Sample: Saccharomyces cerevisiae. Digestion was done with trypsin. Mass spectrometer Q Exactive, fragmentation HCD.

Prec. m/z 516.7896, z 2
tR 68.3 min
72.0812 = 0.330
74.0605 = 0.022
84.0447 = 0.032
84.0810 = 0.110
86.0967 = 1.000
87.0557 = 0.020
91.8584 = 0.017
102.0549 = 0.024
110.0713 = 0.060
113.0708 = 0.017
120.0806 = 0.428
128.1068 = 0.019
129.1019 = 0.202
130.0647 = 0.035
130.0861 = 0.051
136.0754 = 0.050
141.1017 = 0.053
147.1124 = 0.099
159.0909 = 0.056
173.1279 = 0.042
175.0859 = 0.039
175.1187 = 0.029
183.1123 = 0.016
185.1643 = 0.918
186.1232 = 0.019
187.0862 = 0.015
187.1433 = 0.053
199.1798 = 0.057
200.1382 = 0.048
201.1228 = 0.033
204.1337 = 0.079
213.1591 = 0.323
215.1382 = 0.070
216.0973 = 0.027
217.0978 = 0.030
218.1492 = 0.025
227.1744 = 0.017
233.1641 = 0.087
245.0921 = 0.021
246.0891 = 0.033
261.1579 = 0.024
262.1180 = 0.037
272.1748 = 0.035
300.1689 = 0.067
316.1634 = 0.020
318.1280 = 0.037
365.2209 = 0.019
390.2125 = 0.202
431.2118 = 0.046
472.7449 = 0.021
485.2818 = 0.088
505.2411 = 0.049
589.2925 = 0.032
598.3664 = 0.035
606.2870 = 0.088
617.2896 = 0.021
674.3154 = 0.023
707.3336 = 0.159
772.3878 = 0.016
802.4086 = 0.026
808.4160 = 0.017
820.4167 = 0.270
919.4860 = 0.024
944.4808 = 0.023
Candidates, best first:
* LVLTTDWGK	0.99
Mods: none
Formula: C48H77N11O14
Calculated mass: 1031.5651 Da
Precursor mass error: -0.5 ppm
Intensity explained: 71%
Bonds covered: 8 of 8
Taxon: Saccharomyces cerevisiae
Identified fragments: 147.1124 = y1; 204.1337 = y2; 390.2125 = y3; 505.2411 = y4; 606.2870 = y5; 707.3336 = y6; 820.4167 = y7; 919.4860 = y8; 213.1591 = b2; 129.1019 = y1-H2O; 130.0861 = y1-NH3; 186.1232 = y2-H2O; 802.4086 = y7-H2O; 185.1643 = a2; 187.1433 = LT-CO internal; 215.1382 = LT internal; 318.1280 = TTD internal; 431.2118 = LTTD internal; 72.0812 = Imm-V; 74.0605 = Imm-T; 84.0810 = Imm-K-NH3; 86.0967 = Imm-L/I; 159.0909 = Imm-W